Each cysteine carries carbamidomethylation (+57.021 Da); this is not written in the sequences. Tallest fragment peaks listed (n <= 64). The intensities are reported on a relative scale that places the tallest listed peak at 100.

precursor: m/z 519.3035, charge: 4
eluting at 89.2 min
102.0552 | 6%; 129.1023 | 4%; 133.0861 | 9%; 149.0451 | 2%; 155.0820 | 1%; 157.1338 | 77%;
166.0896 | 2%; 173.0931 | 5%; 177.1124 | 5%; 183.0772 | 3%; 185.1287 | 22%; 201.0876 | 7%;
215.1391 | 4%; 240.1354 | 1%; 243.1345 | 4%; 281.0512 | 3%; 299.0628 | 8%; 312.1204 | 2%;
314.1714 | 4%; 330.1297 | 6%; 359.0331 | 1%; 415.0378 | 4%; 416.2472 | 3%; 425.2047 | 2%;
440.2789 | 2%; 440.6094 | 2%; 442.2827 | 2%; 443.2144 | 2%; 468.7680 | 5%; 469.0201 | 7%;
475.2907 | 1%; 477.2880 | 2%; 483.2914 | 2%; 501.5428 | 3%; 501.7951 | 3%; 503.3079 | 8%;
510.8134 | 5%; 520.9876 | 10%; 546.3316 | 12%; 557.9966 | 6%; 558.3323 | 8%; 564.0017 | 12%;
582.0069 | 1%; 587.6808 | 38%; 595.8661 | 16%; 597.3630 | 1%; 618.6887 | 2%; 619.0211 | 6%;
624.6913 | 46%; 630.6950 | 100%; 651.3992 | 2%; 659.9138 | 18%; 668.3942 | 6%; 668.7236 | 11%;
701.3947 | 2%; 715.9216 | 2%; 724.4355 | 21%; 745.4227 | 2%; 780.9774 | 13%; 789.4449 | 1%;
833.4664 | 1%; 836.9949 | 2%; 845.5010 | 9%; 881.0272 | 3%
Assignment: AIEAELEKVAHQLQALRR-[Amidated]
Conf.: 0.99
Elemental formula: C90H156N30O26
Protein match: Chromogranin-A (CHGA, P10645)
Observed mass: 2073.185 Da
Order taken from the database: Q12-R18
Peak assignments:
Imm-E 102.0552
a2 157.1338
int EA-CO 173.0931
int EA-H2O 183.0772
b2 185.1287
int EA 201.0876
int IE-CO 215.1391
int IE 243.1345
int EAE-H2O 312.1204
b3 314.1714
int EAE 330.1297
y11(3+) 440.2789
y11(3+) 13C 440.6094
y7(2+) 442.2827
int IEAE 443.2144
y12(3+) 483.2914
y17(4+) 501.5428
y17(4+) 13C 501.7951
y8(2+) 510.8134
y13(3+) 520.9876
y9(2+) 546.3316
y14(3+) 564.0017
y15(3+) 587.6808
y10(2+) 595.8661
y16(3+) 630.6950
y11-NH3(2+) 651.3992
y11(2+) 659.9138
y17(3+) 668.3942
y17(3+) 13C 668.7236
y12-NH3(2+) 715.9216
y12(2+) 724.4355
y13(2+) 780.9774
y14(2+) 845.5010

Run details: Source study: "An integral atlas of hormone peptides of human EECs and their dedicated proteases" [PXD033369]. Origin (species): Homo sapiens. Lysates: urea lysis, methanol/chloroform peptide extraction; supernatants acidified. Reduction/alkylation, Oasis HLB SPE. Nano-LC C18 (Poroshell 50 cm), 95 min gradient, Orbitrap Exploris 480 DDA, stepped HCD. The sample: genotype: wild type. No digest: the peptides were measured without adding a protease. The instrument used was Orbitrap Exploris 480.